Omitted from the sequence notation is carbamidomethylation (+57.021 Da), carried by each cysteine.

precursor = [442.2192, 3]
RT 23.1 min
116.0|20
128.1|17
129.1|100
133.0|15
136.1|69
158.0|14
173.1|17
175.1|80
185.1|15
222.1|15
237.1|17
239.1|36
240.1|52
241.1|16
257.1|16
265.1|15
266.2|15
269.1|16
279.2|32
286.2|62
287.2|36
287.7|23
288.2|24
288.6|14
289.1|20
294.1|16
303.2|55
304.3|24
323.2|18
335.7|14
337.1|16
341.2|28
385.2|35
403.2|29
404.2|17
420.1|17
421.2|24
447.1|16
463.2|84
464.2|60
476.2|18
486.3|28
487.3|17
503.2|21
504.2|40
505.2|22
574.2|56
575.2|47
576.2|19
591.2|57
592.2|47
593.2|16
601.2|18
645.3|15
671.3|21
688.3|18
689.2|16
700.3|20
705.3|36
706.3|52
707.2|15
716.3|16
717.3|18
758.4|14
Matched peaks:
ion	m/z
b2++	129.1
imm(Y)	136.1
y1-NH3	158.0
y1	175.1
b2-H2O	239.1
b2-NH3	240.1
b2	257.1
y2	303.2
b3	420.1
y3	463.2
b4-NH3	504.2
y4	591.2
y5	705.3
Interpretation: QKYTVNQCQR
ID confidence: high, 99%
Chemical formula: C54H89N19O18S | Calculated monoisotopic mass: 1323.6354 Da | Precursor error: +0.3 ppm | Share of listed intensity explained: 35% | Cleavages seen: 7 of 9 | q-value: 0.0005 | Neutral mass: 1323.636 Da

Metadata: This sample is of Mus musculus origin. Digestion of the proteins employed trypsin. Low-resolution MS/MS; allow 0.5 m/z on fragment masses.